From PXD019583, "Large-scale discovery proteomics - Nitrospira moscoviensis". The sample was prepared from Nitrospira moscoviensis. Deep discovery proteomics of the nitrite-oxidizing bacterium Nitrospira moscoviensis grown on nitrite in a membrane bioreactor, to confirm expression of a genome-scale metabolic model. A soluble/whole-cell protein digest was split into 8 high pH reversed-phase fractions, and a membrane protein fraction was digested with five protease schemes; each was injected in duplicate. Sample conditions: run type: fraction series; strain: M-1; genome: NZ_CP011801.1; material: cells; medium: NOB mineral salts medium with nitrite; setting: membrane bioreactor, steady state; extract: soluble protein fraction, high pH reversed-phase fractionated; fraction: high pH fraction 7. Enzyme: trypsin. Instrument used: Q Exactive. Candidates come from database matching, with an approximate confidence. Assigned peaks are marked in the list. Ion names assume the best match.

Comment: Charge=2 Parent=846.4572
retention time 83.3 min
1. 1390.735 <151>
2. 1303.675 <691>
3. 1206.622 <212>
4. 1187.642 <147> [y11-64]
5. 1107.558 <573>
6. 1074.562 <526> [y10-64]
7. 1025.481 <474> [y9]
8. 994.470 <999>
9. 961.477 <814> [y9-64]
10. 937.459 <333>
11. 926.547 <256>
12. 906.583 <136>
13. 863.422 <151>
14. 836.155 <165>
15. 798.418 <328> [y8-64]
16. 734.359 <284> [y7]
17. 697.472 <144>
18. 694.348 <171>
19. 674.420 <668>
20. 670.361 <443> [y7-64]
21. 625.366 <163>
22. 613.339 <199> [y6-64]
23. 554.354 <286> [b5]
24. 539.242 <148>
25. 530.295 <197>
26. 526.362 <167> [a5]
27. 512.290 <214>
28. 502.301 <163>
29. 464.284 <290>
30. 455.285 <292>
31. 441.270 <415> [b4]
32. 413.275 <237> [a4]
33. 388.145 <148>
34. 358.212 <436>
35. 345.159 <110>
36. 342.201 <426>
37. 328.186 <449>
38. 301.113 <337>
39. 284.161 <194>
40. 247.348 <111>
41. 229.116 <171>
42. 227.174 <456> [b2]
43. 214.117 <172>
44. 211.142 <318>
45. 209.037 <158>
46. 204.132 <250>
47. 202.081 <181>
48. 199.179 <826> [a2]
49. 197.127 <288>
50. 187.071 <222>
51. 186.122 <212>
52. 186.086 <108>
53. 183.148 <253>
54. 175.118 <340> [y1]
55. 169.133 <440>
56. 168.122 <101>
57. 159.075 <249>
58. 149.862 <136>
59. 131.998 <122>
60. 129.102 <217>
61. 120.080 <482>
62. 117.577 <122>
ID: LIVDLIYQGGIANM(ox)R
Probability correct: 90%
Modified residues: oxidation on M14 | Molecular formula: C75H126N20O22S | Theoretical neutral mass: 1690.9076 Da | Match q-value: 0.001 | Protein's organism: Nitrospira moscoviensis | Neutral mass: 1690.900 Da | Residues whose order the peaks leave open: V3-D4, Y7-Q8, G9-M14